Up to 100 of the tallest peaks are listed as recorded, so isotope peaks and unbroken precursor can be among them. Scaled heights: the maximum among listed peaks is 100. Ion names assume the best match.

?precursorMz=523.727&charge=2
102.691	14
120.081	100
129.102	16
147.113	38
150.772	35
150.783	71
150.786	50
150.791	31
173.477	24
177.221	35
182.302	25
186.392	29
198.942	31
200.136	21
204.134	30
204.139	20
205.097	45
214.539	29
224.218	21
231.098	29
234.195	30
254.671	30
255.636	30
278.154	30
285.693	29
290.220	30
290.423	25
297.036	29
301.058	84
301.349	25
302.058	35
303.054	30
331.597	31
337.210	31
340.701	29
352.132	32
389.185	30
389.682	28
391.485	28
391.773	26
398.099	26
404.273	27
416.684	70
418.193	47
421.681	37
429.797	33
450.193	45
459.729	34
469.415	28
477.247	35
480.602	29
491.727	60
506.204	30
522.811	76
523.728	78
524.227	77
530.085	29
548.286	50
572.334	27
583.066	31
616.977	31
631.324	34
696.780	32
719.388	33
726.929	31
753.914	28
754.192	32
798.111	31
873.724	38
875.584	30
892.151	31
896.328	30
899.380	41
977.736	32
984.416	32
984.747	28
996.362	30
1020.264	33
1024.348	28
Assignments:
- 147.11: y1 +K
- 278.15: y2 +M
- 477.25: y4 +AQ
- 548.29: y5 +A
- 421.68: y7(2+) +M[+15.9949]M[+15.9949]
- 899.38: y8 +G
- 450.19: y8(2+)
- 205.10: b2 +FG
- 352.13: b3 +M[+15.9949]
- 129.10: y1-H2O
- 389.19: y3-NH3
- 631.32: y6-CH4SO
- 389.68: y7-CH4SO(2+)
- 418.19: y8-CH4SO(2+)
- 506.20: b5-CH4SO
- 491.73: precursor-CH4SO(2+)
- 523.73: precursor(2+)
- 120.08: immonium F
- 524.23: precursor(2+) M+1
Hits:
1. FGM[+15.9949]M[+15.9949]AAQMK (prob. 99%)
Modifications: oxidation on M3 and oxidation on M4
Theoretical neutral mass: 1045.4395 Da
Matched intensity: 30%
Measured neutral mass: 1045.439 Da
Order not fixed by the main ion series: A6-Q7

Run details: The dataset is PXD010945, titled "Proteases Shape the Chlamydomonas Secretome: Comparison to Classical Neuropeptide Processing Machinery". The sample is from Chlamydomonas reinhardtii. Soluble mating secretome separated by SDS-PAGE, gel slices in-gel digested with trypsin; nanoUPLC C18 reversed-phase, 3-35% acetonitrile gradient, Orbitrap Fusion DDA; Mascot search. The sample: material: soluble secretome of mating gametes; extract: SDS-PAGE gel slice, tryptic digest. For digestion, trypsin was used. What were the spectra measured on? Orbitrap Fusion.